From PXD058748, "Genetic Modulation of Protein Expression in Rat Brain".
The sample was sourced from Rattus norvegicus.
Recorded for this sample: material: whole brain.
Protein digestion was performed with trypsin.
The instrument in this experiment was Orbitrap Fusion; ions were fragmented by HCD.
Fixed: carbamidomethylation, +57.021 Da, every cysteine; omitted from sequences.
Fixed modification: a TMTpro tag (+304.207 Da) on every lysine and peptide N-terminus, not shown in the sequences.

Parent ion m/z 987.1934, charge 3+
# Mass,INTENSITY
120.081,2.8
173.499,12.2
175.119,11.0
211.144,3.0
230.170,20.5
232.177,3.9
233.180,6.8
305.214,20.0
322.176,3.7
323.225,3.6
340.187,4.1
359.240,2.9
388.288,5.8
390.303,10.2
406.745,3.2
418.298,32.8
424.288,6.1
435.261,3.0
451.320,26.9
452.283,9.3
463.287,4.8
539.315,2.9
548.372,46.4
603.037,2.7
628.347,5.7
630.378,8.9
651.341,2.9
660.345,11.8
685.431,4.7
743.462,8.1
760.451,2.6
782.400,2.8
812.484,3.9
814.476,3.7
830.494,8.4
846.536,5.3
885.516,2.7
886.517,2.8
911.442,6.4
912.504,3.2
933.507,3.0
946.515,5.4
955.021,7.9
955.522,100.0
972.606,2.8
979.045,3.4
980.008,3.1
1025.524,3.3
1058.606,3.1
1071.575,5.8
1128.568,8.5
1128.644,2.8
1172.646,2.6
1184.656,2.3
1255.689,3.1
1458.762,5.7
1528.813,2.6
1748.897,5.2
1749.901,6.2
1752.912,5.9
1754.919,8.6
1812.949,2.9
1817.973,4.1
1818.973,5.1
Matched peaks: 451.320 (y1+); 548.372 (y2+); 685.431 (y3+); 814.476 (y4+); 1071.575 (y7+); 1184.656 (y8+); 1255.689 (y9+); 628.347 (y9++); 418.298 (b1+); 630.378 (b3+); 743.462 (b4+); 830.494 (b5+); 1058.606 (b7+); 1172.646 (b8+); 812.484 (b5-H2O+); 390.303 (a1+); 305.214 (tag ion)
Matches: {"LPDLSLDNM(ox)IGQSAIAGEEHPK": "99%"}
Modifications: oxidation on M9; Molecular formula: C116[13C]14H213N29[15N]4O42S; Matched intensity: 37%; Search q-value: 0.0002; Protein match: WD repeat domain 11 (Wdr11, A0A8I6ACB1); Protein positions: 422-443; Organism: Rattus norvegicus; Order not shown by the fragments: P2-D3, L6-D7, M9-S13, A16-E18